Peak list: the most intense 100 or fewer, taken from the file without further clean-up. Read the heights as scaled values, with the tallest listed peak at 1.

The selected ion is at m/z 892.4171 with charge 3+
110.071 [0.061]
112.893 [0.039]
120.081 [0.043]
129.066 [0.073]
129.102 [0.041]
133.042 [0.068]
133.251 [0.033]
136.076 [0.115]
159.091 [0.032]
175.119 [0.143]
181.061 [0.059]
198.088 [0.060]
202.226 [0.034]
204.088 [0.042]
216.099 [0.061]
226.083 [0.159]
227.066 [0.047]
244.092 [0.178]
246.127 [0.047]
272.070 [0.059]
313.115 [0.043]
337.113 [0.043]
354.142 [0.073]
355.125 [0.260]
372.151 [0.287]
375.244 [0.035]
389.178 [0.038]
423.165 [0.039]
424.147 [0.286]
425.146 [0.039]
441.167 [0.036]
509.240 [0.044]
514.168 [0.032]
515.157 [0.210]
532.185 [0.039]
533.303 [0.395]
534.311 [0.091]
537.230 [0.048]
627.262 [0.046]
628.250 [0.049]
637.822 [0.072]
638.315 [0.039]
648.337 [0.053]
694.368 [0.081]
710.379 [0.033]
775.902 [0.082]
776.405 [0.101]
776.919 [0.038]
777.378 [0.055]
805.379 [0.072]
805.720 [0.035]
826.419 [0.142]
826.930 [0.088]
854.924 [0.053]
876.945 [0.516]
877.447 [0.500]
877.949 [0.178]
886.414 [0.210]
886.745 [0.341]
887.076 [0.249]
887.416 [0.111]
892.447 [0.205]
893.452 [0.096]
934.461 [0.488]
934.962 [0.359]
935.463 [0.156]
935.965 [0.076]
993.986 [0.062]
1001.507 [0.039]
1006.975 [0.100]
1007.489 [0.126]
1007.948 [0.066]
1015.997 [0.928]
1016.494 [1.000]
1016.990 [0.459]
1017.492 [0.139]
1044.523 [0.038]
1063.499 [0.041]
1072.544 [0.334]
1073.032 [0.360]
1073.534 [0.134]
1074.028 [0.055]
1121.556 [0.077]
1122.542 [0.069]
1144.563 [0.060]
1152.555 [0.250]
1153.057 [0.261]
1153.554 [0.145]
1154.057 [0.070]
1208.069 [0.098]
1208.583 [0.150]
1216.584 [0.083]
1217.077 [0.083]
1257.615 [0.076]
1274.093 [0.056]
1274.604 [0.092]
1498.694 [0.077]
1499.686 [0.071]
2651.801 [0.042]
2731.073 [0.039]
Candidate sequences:
1. QDQC(cam)IYN(deam)TTYLNVQREN(deam)GTISR | secure
Modifications: carbamidomethylation on C4, deamidation on N7 and deamidation on N17 | Formula: C111H175N33O42S | Calculated monoisotopic mass: 2674.2293 Da | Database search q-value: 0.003 | Source protein: Alpha-1-acid glycoprotein 1 (ORM1, P02763) | Location: 87-108 | Species: Homo sapiens | Observed mass: 2674.229 Da
Fragment matches: 133.042: immonium C(cam); 136.076: immonium Y; 175.119: y1; 216.099: a2; 226.083: b2-H2O; 227.066: b2-NH3; 244.092: b2; 354.142: b3-H2O; 355.125: b3-NH3; 372.151: b3; 514.168: b4-H2O; 515.157: b4-NH3; 532.185: b4; 533.303: y5; 534.311: y5 M+1; 627.262: b5-H2O; 628.250: b5-NH3; 637.822: y11++; 648.337: y6; 694.368: y12++; 775.902: y13++; 776.405: y13++ M+1; 777.378: y7; 826.419: y14++; 876.945: y15++; 877.447: y15++ M+1; 877.949: y15++ M+2; 886.414: precursor-H2O+++; 886.745: precursor-H2O+++ M+1; 887.076: precursor-H2O+++ M+2; 887.416: precursor-H2O+++ M+3; 934.461: y16++; 934.962: y16++ M+1; 935.463: y16++ M+2; 935.965: y16++ M+3; 1006.975: y17-H2O++; 1015.997: y17++; 1016.494: y17++ M+1; 1016.990: y17++ M+2; 1017.492: y17++ M+3; 1044.523: y9-NH3; 1072.544: y18++; 1152.555: y19++; 1153.057: y19++ M+1; 1153.554: y19++ M+2; 1154.057: y19++ M+3; 1208.069: y20-NH3++; 1216.584: y20++; 1217.077: y20++ M+1; 1257.615: y11-NH3; 1274.093: y21++; 1274.604: y21++ M+1

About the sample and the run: organism=Homo sapiens. The study asks whether a non-polymerizing form of uromodulin that keeps the external hydrophobic patch (THP+EHP) exists in urine and serum. Uromodulin was immunoprecipitated from human urine (after removing polymerizing THP) or from serum and digested with trypsin or chymotrypsin to map its C terminus by LC-MS/MS with different fragmentation modes. Experimental condition: material: urine; method: Orbitrap Exploris 480, FAIMS 3 compensation voltages, 180 min gradient. The proteins underwent trypsin digestion. Peptide fragmentation: HCD.